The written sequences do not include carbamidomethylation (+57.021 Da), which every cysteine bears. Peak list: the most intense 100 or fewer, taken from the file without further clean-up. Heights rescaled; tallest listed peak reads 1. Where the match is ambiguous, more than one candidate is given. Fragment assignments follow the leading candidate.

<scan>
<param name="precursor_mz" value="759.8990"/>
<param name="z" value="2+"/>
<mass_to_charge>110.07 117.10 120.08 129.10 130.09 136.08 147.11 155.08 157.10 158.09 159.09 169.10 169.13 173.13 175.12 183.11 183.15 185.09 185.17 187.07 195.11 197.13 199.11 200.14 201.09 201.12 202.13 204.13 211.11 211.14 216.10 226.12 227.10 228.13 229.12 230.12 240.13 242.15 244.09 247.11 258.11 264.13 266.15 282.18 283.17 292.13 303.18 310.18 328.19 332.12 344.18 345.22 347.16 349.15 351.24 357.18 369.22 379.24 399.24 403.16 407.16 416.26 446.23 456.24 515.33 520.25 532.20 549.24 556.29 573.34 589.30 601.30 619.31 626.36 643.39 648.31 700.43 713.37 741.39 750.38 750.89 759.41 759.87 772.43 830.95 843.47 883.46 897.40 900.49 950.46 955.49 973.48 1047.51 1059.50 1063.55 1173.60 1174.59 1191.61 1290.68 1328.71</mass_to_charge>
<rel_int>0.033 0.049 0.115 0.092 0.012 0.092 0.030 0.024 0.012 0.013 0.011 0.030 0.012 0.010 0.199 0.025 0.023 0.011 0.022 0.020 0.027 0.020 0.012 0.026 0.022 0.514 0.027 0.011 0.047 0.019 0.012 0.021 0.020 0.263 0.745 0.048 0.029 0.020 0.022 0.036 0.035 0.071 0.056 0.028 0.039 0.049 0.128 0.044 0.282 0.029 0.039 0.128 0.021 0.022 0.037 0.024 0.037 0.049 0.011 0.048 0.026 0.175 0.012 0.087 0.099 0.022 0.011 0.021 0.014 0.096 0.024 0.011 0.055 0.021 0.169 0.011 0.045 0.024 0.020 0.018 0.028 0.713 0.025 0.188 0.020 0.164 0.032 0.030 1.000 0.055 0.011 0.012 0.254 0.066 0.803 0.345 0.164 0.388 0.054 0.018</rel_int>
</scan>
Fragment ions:
175.12  y1
303.18  y2
416.26  y3
515.33  y4
643.39  y5
772.43  y6
843.47  y7
900.49  y8
1063.55  y9
1191.61  y10
1290.68  y11
229.12  b2
328.19  b3
456.24  b4
619.31  b5
158.09  y1-NH3
399.24  y3-NH3
626.36  y5-NH3
883.46  y8-NH3
1173.60  y10-H2O
1174.59  y10-NH3
211.11  b2-H2O
310.18  b3-H2O
601.30  b5-H2O
201.12  a2
200.14  internal VQ-CO
201.09  internal AE
228.13  internal VQ
242.15  internal LQ
258.11  internal EQ
264.13  internal QY-CO
292.13  internal QY
349.15  internal QYG
357.18  internal EQV
136.08  imm. Y
202.13  a2 isotope
230.12  b2 isotope
Interpretation: DLVQYGAEQVLQR
Confidence: very high
Could also be: none close
PTMs: none; Theoretical neutral mass: 1517.7838 Da; Precursor mass error: -0.2 ppm; Bonds covered: 11 of 12; Neutral mass: 1517.783 Da

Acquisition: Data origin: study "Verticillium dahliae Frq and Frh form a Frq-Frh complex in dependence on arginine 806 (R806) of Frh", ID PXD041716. Species of origin: Verticillium dahliae JR2. Conditions of this sample: strain: JR2; material: mycelium; medium: simulated xylem medium; time: 2 days; extract: GFP pull-down eluate. The digesting enzyme was trypsin. Which instrument? Q Exactive HF. Multiply charged fragments may be listed at their singly charged m/z, since the data were charge-deconvoluted.